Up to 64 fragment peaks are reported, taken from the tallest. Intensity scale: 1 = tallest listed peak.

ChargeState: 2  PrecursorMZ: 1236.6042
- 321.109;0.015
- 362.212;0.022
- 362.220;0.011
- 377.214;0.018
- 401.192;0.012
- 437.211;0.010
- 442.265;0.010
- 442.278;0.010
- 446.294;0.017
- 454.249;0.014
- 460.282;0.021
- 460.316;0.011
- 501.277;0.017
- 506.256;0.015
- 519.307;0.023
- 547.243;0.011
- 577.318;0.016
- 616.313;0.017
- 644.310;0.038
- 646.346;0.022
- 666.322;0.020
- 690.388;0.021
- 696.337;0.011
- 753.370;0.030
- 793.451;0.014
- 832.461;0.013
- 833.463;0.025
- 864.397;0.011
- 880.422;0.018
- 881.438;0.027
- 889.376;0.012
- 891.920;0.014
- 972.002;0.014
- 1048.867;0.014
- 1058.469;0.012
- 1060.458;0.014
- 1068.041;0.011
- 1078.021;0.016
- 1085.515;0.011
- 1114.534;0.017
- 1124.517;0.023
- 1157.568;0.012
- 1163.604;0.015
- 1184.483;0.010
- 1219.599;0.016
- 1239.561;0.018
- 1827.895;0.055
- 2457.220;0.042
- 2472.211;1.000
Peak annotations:
* 460.282 = y4
* 646.346 = y5 +W
* 832.461 = y7 +SV
* 1078.021 = y19^2
* 644.310 = b5
* 880.422 = b7 +HV
* 864.397 = b16^2
* 442.265 = y4-H2O
* 616.313 = a5
* 2472.211 = precursor
Top hit: FVAYYHVGSSEVVSDSVWVDVK - 0.90
PTMs: none; Chemical formula: C115H166N26O35; Calculated monoisotopic mass: 2471.2009 Da; Matched intensity: 63%; Bond coverage: 7 of 21; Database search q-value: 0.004; Observed mass: 2471.194 Da

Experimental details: Washes in PBS with protease inhibitors; SDS lysis, TCEP reduction, chloroacetamide alkylation, S-Trap trypsin digestion; nano-LC on Aurora C18 column, 70-min gradient; timsTOF Pro positive-mode DDA-PASEF. Conditions of this sample: extract: PBS wash with protease inhibitors. Enzymatic digestion was performed using trypsin. Data acquired on timsTOF Pro.